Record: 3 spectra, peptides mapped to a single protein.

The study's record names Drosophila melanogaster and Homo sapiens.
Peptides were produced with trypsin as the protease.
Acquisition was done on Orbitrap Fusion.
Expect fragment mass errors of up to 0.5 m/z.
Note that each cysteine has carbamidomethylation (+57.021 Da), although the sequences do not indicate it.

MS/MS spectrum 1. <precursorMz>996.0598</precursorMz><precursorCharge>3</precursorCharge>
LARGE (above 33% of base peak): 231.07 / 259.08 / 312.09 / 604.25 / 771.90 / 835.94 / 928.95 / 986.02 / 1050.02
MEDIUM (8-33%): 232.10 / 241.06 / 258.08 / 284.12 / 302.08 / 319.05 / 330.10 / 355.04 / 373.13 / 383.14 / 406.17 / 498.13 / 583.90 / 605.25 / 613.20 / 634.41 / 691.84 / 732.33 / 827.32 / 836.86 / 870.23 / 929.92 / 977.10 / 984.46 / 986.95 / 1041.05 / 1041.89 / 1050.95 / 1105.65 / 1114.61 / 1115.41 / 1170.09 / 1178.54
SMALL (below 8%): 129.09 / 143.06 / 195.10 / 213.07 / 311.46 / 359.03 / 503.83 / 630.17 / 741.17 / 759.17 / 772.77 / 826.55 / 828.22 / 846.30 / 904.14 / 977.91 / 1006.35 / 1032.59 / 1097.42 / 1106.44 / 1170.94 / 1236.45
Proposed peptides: {"EEAADDQEQNWQCDTCCNKPTSSGR": "99%"}
Fragment matches:
ion	m/z
a2	231.07
b2-H2O	241.06
b2	259.08
a3 or y3-NH3	302.08
b3-H2O	312.09
y3	319.05
b3	330.10
a4	373.13
b4-H2O	383.14
y4	406.17
b5-H2O	498.13
y9++	503.83
y10++	583.90
y6	604.25
y6 isotope	605.25
b6-H2O	613.20
y11++	634.41
y12++	691.84
y7	732.33
b7-H2O	741.17
b7	759.17
y13++	771.90
y14++	835.94
y8	846.30
b8-H2O	870.23
y15++	928.95
y16-H2O++	977.10
y16++	986.02
y9	1006.35
y17-H2O++	1041.05
y17++	1050.02
y18-H2O++	1105.65
y18++	1114.61
y19++	1178.54
y20++	1236.45

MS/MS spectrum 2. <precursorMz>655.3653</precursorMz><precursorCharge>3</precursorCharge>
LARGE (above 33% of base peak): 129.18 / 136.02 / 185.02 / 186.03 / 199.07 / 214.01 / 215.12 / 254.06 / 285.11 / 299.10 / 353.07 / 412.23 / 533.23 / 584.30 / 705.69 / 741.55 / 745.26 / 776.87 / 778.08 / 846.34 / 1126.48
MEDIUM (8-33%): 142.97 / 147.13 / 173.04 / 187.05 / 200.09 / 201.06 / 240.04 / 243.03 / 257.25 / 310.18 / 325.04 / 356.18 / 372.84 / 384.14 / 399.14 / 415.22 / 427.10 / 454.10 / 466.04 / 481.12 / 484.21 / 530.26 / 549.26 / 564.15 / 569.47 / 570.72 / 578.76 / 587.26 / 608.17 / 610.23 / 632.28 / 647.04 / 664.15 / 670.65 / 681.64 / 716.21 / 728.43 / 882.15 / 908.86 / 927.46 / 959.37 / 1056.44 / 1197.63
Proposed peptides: {"(+42.01)-AANIAAAAAAAQEVDPVLKK": "99%"}
Fragment matches:
ion	m/z
y1	147.13
b2	185.02
b3	299.10
a4 or b9++	384.14
b4	412.23
y10++	564.15
y5	584.30
b7-NH3	608.17
y13++	670.65
y14++	705.69
y15++	741.55
y16++	776.87
y8	927.46
y10	1126.48
y11	1197.63

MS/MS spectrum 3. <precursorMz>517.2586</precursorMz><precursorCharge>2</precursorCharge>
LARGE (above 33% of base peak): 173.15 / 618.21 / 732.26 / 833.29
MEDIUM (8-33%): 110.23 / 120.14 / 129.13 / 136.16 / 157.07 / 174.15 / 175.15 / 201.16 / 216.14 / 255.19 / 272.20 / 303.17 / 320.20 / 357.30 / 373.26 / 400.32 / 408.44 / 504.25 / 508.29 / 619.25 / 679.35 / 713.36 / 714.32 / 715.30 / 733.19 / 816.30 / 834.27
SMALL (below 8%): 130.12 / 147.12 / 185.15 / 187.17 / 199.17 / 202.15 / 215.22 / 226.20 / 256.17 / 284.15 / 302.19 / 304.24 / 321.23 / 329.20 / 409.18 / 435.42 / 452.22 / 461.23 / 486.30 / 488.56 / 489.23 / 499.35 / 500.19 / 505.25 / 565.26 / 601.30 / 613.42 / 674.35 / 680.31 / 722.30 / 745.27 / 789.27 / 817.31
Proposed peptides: {"SLTNNMTPR": "99%"}
Fragment matches:
ion	m/z
y1-H2O	157.07
a2	173.15
y1	175.15
b2	201.16
y2-NH3	255.19
y2	272.20
b3-H2O	284.15
b3	302.19
y3	373.26
y4-H2O	486.30
y4	504.25
y4 isotope	505.25
parent-H2O++	508.29
y5-NH3	601.30
y5	618.21
y5 isotope	619.25
y6	732.26
y6 isotope	733.19
b7-NH3	745.27
y7	833.29
y7 isotope	834.27

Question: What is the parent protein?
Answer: Integrator complex subunit 12 (IntS12, Q9VBB3, Drosophila melanogaster).

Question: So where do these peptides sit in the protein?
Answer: AANIAAAAAAAQEVDPVLKK (2-21), SLTNNMTPR (54-62), EEAADDQEQNWQCDTCCNKPTSSGR (167-191).

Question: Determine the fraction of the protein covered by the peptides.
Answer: 16% of the protein: 54 of 328 residues.